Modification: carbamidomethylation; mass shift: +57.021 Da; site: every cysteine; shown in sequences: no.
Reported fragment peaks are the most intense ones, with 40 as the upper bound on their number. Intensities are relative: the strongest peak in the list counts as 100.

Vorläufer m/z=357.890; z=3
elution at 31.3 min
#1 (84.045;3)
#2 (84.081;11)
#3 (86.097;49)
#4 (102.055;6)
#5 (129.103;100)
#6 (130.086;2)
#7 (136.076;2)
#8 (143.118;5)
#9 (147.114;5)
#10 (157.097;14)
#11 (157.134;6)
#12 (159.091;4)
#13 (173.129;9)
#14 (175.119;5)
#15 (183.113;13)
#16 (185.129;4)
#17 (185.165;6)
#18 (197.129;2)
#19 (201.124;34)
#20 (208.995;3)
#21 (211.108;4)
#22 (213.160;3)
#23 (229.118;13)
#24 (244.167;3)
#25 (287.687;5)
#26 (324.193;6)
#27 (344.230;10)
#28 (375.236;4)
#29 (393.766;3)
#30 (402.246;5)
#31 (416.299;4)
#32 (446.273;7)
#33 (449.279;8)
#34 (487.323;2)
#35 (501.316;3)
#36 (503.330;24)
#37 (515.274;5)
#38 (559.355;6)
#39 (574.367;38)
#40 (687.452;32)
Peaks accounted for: 84.045 (immonium E-H2O), 84.081 (immonium K-NH3), 86.097 (immonium L/I), 102.055 (immonium E), 129.103 (a_2), 130.086 (y_1-NH3), 147.114 (y_1), 157.097 (b_2), 157.134 (internal-LA-CO), 173.129 (internal-SL-CO), 183.113 (internal-SL-H2O), 185.129 (internal-LA), 185.165 (internal-VL-CO), 201.124 (internal-SL), 211.108 (internal-VE-H2O), 213.160 (internal-VL), 229.118 (internal-VE), 287.687 (y_5(2+)), 344.230 (y_6(2+)), 393.766 (y_7(2+)), 416.299 (y_3), 449.279 (y_8-H2O(2+)), 503.330 (y_4), 574.367 (y_5), 687.452 (y_6)
Hits: {"GVEVLASLRK": 0.99}
Share of listed intensity explained: 86% | Backbone bonds with an ion: 7 of 9 | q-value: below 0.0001 | Measured neutral mass: 1070.648 Da | Residues whose order the peaks leave open: G1-V2, L8-R9

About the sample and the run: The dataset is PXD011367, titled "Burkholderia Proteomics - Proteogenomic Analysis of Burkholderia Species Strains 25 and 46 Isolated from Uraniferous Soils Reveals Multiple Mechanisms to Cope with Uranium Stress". The biological material was derived from Burkholderia sp. H5.7(2011). The sample: strain: SRS-46; genome: SAMN08567954; material: cells; treatment: uranyl nitrate; dose: 1000 µM uranium; time: 1 day; medium: 4 M medium with 0.04% yeast extract. The proteins had been digested by trypsin. The instrument used was Q Exactive.